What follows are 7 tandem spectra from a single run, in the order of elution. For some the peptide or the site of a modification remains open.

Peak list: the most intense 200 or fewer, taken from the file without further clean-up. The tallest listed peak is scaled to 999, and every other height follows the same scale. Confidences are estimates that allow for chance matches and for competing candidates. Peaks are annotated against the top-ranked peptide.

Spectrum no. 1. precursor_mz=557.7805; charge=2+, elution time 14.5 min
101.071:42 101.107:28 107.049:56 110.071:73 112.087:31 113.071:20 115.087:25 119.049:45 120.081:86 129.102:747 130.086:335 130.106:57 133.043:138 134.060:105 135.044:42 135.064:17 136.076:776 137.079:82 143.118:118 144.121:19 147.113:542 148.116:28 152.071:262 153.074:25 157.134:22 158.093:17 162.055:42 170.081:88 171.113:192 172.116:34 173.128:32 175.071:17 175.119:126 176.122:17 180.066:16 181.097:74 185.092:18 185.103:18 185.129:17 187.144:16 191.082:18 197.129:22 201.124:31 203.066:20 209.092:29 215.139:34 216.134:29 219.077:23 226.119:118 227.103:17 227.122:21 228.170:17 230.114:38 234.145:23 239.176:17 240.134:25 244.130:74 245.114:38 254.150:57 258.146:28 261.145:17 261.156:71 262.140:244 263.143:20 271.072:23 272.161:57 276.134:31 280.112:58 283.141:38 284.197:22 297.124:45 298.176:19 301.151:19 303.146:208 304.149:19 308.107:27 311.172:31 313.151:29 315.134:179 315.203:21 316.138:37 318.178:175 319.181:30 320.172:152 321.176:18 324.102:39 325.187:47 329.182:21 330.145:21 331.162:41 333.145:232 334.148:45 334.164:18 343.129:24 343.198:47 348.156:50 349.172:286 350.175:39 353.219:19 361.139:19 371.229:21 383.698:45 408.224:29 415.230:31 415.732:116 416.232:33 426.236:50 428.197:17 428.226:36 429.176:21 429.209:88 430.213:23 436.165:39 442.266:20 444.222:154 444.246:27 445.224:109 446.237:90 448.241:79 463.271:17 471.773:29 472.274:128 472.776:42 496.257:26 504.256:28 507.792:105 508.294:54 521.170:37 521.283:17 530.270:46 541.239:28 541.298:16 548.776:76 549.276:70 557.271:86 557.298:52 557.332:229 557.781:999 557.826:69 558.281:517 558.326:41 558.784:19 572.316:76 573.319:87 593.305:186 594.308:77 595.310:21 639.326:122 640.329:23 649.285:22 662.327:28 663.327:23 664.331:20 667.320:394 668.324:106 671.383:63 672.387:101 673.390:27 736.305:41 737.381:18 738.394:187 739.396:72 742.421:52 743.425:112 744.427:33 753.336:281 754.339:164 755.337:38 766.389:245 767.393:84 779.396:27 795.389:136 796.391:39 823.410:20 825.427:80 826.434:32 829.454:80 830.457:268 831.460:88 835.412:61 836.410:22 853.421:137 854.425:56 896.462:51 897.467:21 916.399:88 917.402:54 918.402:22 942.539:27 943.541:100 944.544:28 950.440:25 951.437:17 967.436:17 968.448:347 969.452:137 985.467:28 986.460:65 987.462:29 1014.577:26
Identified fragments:
147.113	y1
262.140	y2
349.172	y3
448.241	y4
795.389	y7
320.172	b2
667.320	b5
334.164	b5^2+
766.389	b6
383.698	b6^2+
853.421	b7
968.448	b8
129.102	y1-H2O
130.086	y1-NH3
244.130	y2-H2O
245.114	y2-NH3
331.162	y3-H2O
303.146	b2-NH3
835.412	b7-H2O
950.440	b8-H2O
639.326	a5
738.394	a6
825.427	a7
548.776	precursor-H2O^2+
557.781	precursor^2+
330.145	internal P(+15.99)SF-H2O
348.156	internal P(+15.99)SF
504.256	internal RP(+15.99)SF
649.285	internal P(+15.99)SFVSD
101.107	immonium K
112.087	immonium R-NH3
120.081	immonium F
136.076	immonium Y
130.106	y1-H2O M+1
137.079	immonium Y M+1
148.116	y1 M+1
263.143	y2 M+1
304.149	b2-NH3 M+1
321.176	b2 M+1
350.175	y3 M+1
549.276	precursor-H2O^2+ M+1
558.281	precursor^2+ M+1
558.784	precursor^2+ M+2
640.329	a5 M+1
668.324	b5 M+1
739.396	a6 M+1
767.393	b6 M+1
796.391	y7 M+1
826.434	a7 M+1
836.410	b7-H2O M+1
854.425	b7 M+1
951.437	b8-H2O M+1
969.452	b8 M+1
Proposed sequence: YRP(+15.99)SFVSDK
Probability correct: 0.65
Alternatives: none of these - 0.35

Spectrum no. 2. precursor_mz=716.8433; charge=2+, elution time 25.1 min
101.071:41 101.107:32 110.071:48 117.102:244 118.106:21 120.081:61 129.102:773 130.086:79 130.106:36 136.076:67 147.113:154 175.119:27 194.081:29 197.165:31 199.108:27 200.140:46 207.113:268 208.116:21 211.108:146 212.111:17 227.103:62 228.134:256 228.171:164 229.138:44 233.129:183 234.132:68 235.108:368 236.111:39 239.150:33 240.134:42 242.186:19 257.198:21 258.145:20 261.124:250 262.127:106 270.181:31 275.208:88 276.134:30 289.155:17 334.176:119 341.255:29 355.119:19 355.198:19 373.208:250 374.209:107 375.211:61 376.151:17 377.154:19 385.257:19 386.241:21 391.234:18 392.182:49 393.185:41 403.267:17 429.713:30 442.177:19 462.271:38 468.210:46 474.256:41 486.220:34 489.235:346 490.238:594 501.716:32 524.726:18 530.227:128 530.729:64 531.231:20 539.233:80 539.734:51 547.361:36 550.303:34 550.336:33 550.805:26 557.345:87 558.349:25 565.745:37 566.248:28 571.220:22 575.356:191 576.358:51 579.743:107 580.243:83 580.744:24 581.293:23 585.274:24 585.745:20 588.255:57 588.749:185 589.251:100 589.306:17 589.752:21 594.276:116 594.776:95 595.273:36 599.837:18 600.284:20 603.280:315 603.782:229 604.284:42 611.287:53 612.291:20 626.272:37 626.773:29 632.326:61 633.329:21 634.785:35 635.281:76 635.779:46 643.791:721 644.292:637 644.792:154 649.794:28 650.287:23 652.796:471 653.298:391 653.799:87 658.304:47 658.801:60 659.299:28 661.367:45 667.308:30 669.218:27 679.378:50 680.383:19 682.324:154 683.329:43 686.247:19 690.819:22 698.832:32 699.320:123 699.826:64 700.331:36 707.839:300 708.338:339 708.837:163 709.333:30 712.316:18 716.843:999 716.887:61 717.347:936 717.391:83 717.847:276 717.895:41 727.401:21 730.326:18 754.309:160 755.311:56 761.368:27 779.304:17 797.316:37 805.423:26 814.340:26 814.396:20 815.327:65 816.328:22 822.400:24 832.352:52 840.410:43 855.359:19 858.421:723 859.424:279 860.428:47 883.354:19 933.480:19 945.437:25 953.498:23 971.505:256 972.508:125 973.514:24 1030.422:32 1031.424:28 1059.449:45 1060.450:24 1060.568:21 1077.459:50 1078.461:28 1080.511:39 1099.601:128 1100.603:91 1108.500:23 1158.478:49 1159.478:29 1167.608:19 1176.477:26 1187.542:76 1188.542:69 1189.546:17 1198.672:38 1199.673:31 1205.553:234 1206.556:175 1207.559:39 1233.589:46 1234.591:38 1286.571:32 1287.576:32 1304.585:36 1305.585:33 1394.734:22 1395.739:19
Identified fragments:
147.113	y1
275.208	y2
403.267	y3
550.336	y4
679.378	y5
832.352	y6
945.437	y7
1108.500	y8
1205.553	y9
603.280	y9^2+
667.308	y10^2+
228.134	b2
754.309	b6
883.354	b7
1030.422	b8
1158.478	b9
1286.571	b10
643.791	b10^2+
129.102	y1-H2O
130.086	y1-NH3
257.198	y2-H2O
385.257	y3-H2O
386.241	y3-NH3
661.367	y5-H2O
814.340	y6-H2O
815.327	y6-NH3
1187.542	y9-H2O
594.276	y9-H2O^2+
658.304	y10-H2O^2+
658.801	y10-NH3^2+
211.108	b2-NH3
634.785	b10-H2O^2+
635.281	b10-NH3^2+
200.140	a2
855.359	a7
707.839	precursor-H2O^2+
716.843	precursor^2+
374.209	internal PYL
101.071	immonium Q
101.107	immonium K
120.081	immonium F
136.076	immonium Y
130.106	y1-H2O M+1
212.111	b2-NH3 M+1
229.138	b2 M+1
594.776	y9-H2O^2+ M+1
595.273	y9-H2O^2+ M+2
603.782	y9^2+ M+1
604.284	y9^2+ M+2
635.779	b10-NH3^2+ M+1
644.292	b10^2+ M+1
644.792	b10^2+ M+2
659.299	y10-NH3^2+ M+1
680.383	y5 M+1
708.338	precursor-H2O^2+ M+1
708.837	precursor-H2O^2+ M+2
709.333	precursor-H2O^2+ M+3
717.347	precursor^2+ M+1
717.847	precursor^2+ M+2
755.311	b6 M+1
816.328	y6-NH3 M+1
1031.424	b8 M+1
1159.478	b9 M+1
1188.542	y9-H2O M+1
1189.546	y9-H2O M+2
1206.556	y9 M+1
1207.559	y9 M+2
1287.576	b10 M+1
Proposed sequence: VQPYLDEFQKK and a calcium ion in place of two protons (+37.947 Da), position not fixed by the fragments
Probability correct: 0.90

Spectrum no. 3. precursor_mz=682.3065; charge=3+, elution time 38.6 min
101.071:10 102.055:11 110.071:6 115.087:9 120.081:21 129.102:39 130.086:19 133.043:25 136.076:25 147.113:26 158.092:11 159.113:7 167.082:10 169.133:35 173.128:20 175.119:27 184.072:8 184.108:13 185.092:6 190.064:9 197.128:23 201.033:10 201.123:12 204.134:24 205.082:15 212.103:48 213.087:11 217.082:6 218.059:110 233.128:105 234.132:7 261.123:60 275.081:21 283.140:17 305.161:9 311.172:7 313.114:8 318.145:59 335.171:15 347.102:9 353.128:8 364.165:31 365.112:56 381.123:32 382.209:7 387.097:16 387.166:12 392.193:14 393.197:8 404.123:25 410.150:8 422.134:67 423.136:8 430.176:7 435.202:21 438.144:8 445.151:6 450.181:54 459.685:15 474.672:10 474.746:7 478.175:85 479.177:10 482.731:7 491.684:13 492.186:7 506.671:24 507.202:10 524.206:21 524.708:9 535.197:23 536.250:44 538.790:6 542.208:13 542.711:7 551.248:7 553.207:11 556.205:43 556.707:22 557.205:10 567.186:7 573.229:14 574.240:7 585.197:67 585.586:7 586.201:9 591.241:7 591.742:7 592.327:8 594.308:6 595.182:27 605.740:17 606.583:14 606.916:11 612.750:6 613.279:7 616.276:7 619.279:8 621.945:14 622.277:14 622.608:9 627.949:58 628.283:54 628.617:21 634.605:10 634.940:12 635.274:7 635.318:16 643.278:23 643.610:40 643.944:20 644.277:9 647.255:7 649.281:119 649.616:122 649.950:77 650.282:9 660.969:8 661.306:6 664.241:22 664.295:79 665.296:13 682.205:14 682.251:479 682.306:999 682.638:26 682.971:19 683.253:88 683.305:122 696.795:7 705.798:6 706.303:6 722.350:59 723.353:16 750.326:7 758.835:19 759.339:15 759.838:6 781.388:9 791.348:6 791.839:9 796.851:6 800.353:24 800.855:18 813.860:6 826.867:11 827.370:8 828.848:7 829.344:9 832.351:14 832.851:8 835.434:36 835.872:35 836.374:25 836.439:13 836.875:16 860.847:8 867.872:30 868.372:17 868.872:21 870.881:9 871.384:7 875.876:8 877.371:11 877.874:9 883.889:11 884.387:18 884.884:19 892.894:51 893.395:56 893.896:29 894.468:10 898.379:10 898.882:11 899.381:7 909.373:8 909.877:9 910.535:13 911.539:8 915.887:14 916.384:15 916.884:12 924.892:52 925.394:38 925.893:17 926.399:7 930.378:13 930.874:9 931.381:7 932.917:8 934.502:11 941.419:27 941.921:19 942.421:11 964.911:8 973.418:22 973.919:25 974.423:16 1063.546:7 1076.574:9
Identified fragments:
147.113	y1
204.134	y2
364.165	y3
435.202	y4
536.250	y5
635.318	y6
722.350	y7
835.434	y8
934.502	y9
1063.546	y10
758.835	y14^2+
832.351	y15^2+
867.872	y16^2+
924.892	y17^2+
973.418	y18^2+
649.281	y18^3+
197.128	b2
311.172	b3
382.209	b4
616.276	b6
129.102	y1-H2O
130.086	y1-NH3
750.326	y14-NH3^2+
800.353	y15-CH4SO^2+
835.872	y16-CH4SO^2+
892.894	y17-CH4SO^2+
915.887	y17-H2O^2+
941.419	y18-CH4SO^2+
964.911	y18-NH3^2+
169.133	a2
682.306	precursor^3+
102.055	immonium E
133.043	immonium C(cam)
649.616	y18^3+ M+1
649.950	y18^3+ M+2
650.282	y18^3+ M+3
682.638	precursor^3+ M+1
682.971	precursor^3+ M+2
723.353	y7 M+1
759.339	y14^2+ M+1
759.838	y14^2+ M+2
800.855	y15-CH4SO^2+ M+1
832.851	y15^2+ M+1
836.374	y16-CH4SO^2+ M+1
836.439	y8 M+1
836.875	y16-CH4SO^2+ M+2
868.372	y16^2+ M+1
868.872	y16^2+ M+2
893.395	y17-CH4SO^2+ M+1
893.896	y17-CH4SO^2+ M+2
916.384	y17-H2O^2+ M+1
916.884	y17-H2O^2+ M+2
925.394	y17^2+ M+1
925.893	y17^2+ M+2
926.399	y17^2+ M+3
941.921	y18-CH4SO^2+ M+1
942.421	y18-CH4SO^2+ M+2
973.919	y18^2+ M+1
974.423	y18^2+ M+2
Proposed sequence: VPNAM(+15.99)SVNDEVLSVTAC(+57.02)GK with a potassium ion in place of a proton (+37.956 Da); the site is not settled
Probability correct: 0.90

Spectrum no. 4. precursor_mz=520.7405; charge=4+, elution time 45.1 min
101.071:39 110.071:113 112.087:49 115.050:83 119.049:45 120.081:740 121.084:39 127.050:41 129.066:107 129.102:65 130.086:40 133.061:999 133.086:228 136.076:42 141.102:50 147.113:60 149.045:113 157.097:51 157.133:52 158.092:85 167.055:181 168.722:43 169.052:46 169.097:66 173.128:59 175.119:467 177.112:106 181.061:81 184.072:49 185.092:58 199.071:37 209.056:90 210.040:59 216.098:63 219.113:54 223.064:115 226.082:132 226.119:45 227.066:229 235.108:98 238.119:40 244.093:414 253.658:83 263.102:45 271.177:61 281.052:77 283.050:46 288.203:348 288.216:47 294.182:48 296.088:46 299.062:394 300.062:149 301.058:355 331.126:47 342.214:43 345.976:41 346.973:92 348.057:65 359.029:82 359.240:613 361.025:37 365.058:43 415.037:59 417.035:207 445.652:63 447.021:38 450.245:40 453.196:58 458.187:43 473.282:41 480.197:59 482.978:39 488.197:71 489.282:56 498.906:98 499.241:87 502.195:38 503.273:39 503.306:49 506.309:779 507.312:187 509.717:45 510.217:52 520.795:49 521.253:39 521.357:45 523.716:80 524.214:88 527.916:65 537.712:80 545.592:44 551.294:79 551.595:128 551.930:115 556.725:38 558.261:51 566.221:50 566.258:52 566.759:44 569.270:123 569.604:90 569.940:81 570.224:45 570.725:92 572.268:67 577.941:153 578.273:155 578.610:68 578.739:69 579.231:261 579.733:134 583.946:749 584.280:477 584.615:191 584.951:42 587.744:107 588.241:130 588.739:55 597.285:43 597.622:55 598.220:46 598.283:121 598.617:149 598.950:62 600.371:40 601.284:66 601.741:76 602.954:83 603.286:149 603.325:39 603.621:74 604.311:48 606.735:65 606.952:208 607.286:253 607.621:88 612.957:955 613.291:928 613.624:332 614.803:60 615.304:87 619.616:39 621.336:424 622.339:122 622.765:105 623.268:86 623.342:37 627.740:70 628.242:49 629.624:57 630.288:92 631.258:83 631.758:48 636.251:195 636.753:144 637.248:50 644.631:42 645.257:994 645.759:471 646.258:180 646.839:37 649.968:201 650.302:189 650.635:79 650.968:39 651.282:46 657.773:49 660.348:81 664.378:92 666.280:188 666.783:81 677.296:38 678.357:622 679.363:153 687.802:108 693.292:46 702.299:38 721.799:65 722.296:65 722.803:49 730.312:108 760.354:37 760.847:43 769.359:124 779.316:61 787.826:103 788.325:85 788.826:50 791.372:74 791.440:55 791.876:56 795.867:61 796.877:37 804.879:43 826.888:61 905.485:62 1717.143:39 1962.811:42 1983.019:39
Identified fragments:
175.119	y1
288.203	y2
359.240	y3
506.309	y4
253.658	y4^2+
621.336	y5
678.357	y6
791.440	y7
905.485	y8
498.906	y13^3+
791.372	y14^2+
527.916	y14^3+
826.888	y15^2+
551.595	y15^3+
583.946	y16^3+
612.957	y17^3+
244.093	b2
331.126	b3
445.652	b8^2+
502.195	b9^2+
537.712	b10^2+
588.241	b11^2+
645.257	b12^2+
730.312	b14^2+
787.826	b15^2+
158.092	y1-NH3
271.177	y2-NH3
342.214	y3-NH3
489.282	y4-NH3
603.325	y5-H2O
604.311	y5-NH3
660.348	y6-H2O
226.082	b2-H2O
227.066	b2-NH3
579.231	b11-H2O^2+
636.251	b12-H2O^2+
693.292	b13-NH3^2+
721.799	b14-NH3^2+
779.316	b15-NH3^2+
216.098	a2
141.102	internal PA-CO
157.097	internal SP-CO
169.097	internal PA
185.092	internal SP
219.113	internal FA
235.108	internal DF-CO
263.102	internal DF
101.071	immonium Q
110.071	immonium H
112.087	immonium R-NH3
120.081	immonium F
121.084	immonium F M+1
499.241	y13^3+ M+1
507.312	y4 M+1
551.930	y15^3+ M+1
579.733	b11-H2O^2+ M+1
584.280	y16^3+ M+1
584.615	y16^3+ M+2
584.951	y16^3+ M+3
588.739	b11^2+ M+1
613.291	y17^3+ M+1
613.624	y17^3+ M+2
622.339	y5 M+1
623.342	y5 M+2
636.753	b12-H2O^2+ M+1
645.759	b12^2+ M+1
646.258	b12^2+ M+2
679.363	y6 M+1
722.296	b14-NH3^2+ M+1
722.803	b14-NH3^2+ M+2
788.325	b15^2+ M+1
788.826	b15^2+ M+2
791.876	y14^2+ M+1
Proposed sequence: DQSPASHEIATNLGDFALR with a calcium ion in place of two protons (+37.947 Da); the site is not settled
Probability correct: 0.45
Alternatives: DQSPASHEIATNLGDFAIR + a calcium ion in place of two protons (+37.947 Da) (site open) - 0.45

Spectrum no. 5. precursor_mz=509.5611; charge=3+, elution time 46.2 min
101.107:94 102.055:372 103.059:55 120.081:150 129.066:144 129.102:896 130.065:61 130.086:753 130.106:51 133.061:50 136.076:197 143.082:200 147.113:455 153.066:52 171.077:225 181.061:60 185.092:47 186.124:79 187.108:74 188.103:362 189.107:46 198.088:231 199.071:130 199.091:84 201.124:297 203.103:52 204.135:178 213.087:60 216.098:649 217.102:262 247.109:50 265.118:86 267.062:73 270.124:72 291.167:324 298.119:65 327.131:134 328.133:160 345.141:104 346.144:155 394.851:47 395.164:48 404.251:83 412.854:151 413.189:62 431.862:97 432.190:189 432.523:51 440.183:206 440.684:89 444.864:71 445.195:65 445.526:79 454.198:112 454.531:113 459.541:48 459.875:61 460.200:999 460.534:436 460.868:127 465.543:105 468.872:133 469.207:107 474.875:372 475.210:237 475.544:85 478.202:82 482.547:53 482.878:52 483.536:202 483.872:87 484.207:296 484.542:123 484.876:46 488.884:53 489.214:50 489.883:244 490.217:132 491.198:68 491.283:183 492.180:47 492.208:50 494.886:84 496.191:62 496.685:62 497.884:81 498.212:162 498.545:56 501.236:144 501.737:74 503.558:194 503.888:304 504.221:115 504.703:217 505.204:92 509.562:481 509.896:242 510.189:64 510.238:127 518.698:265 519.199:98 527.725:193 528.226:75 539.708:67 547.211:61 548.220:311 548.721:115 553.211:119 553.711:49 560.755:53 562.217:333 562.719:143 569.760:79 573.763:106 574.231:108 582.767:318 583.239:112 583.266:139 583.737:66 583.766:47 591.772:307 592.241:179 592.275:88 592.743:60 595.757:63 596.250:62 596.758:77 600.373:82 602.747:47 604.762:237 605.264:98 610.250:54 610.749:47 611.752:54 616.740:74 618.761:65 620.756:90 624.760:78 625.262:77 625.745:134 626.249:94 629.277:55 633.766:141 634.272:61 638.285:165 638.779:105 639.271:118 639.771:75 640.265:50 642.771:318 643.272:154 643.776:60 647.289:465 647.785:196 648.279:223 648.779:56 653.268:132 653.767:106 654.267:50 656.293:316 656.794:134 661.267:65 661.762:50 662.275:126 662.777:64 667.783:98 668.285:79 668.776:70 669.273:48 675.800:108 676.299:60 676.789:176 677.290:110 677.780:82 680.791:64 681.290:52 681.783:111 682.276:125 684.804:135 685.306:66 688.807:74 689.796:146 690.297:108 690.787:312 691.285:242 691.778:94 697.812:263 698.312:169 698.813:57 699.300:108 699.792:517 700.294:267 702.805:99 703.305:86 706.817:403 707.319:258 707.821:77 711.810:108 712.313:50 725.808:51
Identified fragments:
147.113	y1
204.135	y2
291.167	y3
404.251	y4
491.283	y5
591.772	y10^2+
394.851	y10^3+
656.293	y11^2+
706.817	y12^2+
216.098	b2
345.141	b3
129.102	y1-H2O
130.086	y1-NH3
186.124	y2-H2O
187.108	y2-NH3
501.236	y9-H2O^2+
582.767	y10-H2O^2+
647.289	y11-H2O^2+
697.812	y12-H2O^2+
198.088	b2-H2O
199.071	b2-NH3
327.131	b3-H2O
188.103	a2
503.558	precursor-H2O^3+
503.888	precursor-NH3^3+
509.562	precursor^3+
101.107	immonium K
102.055	immonium E
120.081	immonium F
136.076	immonium Y
103.059	immonium E M+1
130.106	y1-H2O M+1
189.107	a2 M+1
199.091	b2-H2O M+1
501.737	y9-H2O^2+ M+1
504.221	precursor-NH3^3+ M+1
509.896	precursor^3+ M+1
583.266	y10-H2O^2+ M+1
583.766	y10-H2O^2+ M+2
592.275	y10^2+ M+1
647.785	y11-H2O^2+ M+1
656.794	y11^2+ M+1
698.312	y12-H2O^2+ M+1
698.813	y12-H2O^2+ M+2
707.319	y12^2+ M+1
707.821	y12^2+ M+2
Proposed sequence: NTEYTLFESISGK plus a calcium ion in place of two protons (+37.947 Da), site not determined
Probability correct: 0.90

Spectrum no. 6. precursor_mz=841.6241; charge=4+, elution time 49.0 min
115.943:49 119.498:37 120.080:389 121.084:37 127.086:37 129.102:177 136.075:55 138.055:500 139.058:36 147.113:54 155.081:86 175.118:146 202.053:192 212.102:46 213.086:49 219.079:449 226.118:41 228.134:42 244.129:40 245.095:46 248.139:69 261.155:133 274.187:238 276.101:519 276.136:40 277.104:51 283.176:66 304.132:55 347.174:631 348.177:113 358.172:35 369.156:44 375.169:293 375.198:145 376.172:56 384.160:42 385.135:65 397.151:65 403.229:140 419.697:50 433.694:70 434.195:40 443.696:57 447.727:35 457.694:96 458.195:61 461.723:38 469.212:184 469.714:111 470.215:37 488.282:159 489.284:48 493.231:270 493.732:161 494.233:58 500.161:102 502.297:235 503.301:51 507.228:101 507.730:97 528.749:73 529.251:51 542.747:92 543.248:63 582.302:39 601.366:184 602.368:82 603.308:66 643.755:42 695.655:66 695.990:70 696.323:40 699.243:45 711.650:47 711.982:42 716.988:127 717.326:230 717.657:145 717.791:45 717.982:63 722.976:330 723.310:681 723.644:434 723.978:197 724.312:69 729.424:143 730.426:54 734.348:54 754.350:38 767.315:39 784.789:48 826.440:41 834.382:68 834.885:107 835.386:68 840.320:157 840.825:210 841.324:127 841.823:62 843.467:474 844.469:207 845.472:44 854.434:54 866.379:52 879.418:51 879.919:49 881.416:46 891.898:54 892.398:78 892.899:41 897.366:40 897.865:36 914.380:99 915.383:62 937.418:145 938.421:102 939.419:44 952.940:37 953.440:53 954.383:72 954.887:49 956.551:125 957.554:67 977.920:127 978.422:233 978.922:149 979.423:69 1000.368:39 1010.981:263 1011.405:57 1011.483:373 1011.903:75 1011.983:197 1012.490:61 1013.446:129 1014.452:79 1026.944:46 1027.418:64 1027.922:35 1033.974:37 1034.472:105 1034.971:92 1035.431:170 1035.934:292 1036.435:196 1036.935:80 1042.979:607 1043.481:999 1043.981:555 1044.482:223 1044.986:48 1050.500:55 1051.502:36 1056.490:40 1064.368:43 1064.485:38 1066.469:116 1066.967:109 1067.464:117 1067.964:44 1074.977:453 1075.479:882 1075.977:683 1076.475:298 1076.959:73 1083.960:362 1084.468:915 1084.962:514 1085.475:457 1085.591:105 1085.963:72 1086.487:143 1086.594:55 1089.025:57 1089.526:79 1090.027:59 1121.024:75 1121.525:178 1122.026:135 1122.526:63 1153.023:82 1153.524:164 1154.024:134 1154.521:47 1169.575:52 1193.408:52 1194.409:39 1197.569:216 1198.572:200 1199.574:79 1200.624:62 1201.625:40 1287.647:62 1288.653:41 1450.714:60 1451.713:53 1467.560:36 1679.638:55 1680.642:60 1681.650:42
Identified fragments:
147.113	y1
261.155	y2
375.198	y3
488.282	y4
603.308	y5
734.348	y6
881.416	y7
834.382	y14^2+
891.898	y15^2+
977.920	y17^2+
1035.431	y18^2+
1083.960	y19^2+
722.976	y19^3+
582.302	b5
754.350	b7
914.380	b8
457.694	b8^2+
1013.446	b9
507.228	b9^2+
542.747	b10^2+
1197.569	b11
129.102	y1-H2O
244.129	y2-NH3
358.172	y3-NH3
717.326	y6-NH3
1066.469	b10-H2O
1169.575	a11
385.135	internal PN(+0.98)GD
500.161	internal PN(+0.98)GDD
120.080	immonium F
121.084	immonium F M+1
458.195	b8^2+ M+1
489.284	y4 M+1
507.730	b9^2+ M+1
543.248	b10^2+ M+1
723.310	y19^3+ M+1
723.644	y19^3+ M+2
723.978	y19^3+ M+3
834.885	y14^2+ M+1
835.386	y14^2+ M+2
892.398	y15^2+ M+1
892.899	y15^2+ M+2
915.383	b8 M+1
978.422	y17^2+ M+1
978.922	y17^2+ M+2
979.423	y17^2+ M+3
1014.452	b9 M+1
1035.934	y18^2+ M+1
1036.435	y18^2+ M+2
1036.935	y18^2+ M+3
1067.464	b10-H2O M+1
1084.468	y19^2+ M+1
1084.962	y19^2+ M+2
1198.572	b11 M+1
1199.574	b11 M+2
Proposed sequence: FPSLHGDC(+57.02)VALPN(+0.98)GDDGEC(+57.02)RGNLFMDINNK
Probability correct: 0.98

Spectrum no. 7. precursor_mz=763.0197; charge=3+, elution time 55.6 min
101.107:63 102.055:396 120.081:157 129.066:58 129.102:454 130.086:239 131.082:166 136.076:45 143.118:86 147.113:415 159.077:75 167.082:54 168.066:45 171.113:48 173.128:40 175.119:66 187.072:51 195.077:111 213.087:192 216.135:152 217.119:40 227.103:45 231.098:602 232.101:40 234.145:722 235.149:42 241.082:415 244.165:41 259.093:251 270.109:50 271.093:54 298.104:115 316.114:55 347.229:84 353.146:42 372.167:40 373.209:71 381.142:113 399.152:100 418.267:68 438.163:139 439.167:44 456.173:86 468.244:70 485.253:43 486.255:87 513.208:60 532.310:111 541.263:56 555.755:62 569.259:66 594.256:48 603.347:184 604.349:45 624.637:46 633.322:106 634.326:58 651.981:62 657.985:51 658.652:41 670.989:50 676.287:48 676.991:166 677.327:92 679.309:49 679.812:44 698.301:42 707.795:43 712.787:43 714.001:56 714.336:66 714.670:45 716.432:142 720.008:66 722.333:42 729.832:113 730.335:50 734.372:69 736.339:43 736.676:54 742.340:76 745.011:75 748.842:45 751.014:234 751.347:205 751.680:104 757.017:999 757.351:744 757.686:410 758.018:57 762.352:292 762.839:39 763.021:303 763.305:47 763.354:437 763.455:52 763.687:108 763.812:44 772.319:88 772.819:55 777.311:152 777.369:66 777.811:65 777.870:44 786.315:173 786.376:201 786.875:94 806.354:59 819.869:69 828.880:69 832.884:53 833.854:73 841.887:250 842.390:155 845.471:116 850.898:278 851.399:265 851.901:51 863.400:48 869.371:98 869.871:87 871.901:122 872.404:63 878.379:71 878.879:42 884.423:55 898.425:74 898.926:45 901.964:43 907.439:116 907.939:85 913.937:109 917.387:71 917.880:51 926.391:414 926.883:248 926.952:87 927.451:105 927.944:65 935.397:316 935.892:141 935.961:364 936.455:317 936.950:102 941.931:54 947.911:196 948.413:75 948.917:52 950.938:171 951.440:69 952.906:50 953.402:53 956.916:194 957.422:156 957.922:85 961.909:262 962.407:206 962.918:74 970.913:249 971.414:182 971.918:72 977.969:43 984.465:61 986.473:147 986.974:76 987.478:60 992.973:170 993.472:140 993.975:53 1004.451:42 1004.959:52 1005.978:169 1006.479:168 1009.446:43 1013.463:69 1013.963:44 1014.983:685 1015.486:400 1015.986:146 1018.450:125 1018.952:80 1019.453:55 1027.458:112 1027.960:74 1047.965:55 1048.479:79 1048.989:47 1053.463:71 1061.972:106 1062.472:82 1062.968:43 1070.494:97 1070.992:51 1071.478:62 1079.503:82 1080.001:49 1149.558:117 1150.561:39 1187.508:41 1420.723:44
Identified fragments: -
Proposed sequence: no reliable match

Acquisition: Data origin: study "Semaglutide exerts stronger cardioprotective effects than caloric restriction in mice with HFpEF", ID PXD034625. Species of origin: Mus musculus. Sample conditions: material: blood plasma. Digestion enzyme: trypsin. Frag. method: HCD.